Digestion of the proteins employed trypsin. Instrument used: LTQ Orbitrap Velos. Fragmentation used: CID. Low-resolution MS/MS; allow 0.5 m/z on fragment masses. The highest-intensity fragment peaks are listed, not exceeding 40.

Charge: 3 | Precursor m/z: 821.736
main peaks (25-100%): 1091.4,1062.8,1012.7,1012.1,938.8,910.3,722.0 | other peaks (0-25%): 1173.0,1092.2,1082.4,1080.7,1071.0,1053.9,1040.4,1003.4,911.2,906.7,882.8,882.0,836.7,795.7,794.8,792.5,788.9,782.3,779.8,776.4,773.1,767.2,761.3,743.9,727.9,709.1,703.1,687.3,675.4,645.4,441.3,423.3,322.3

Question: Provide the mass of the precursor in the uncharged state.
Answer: The m/z less the proton mass (1.00728), all multiplied by 3, is 2462.186 Da.

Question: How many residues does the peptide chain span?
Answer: Residue count: 16.

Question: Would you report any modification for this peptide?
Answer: Yes, this peptide carries an iTRAQ 8-plex tag on the N-terminus, an iTRAQ 8-plex tag on K2 and oxidation on M5.

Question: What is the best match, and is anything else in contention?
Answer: (+304.21)-TK(+304.21)EEM(+15.99)ENANFGFTGYT
Certainty: 99%

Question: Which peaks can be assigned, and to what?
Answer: 441.3 [y4] | 645.4 [y6] | 792.5 [y7] | 743.9 [b7^2+] | 779.8 [b8^2+] | 836.7 [b9^2+] | 910.3 [b10^2+] | 938.8 [b11^2+] | 1012.1 [b12^2+] | 1062.8 [b13^2+] | 322.3 [y3-H2O] | 423.3 [y4-H2O] | 1053.9 [b13-H2O^2+ or b13-NH3^2+] | 1091.4 [y10 or b14^2+]

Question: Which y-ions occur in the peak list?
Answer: y4, y6 and y7.

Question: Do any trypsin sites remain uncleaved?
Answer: Uncut after K2; total 1.

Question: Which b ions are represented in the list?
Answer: b7, b8, b9, b10, b11, b12 and b13.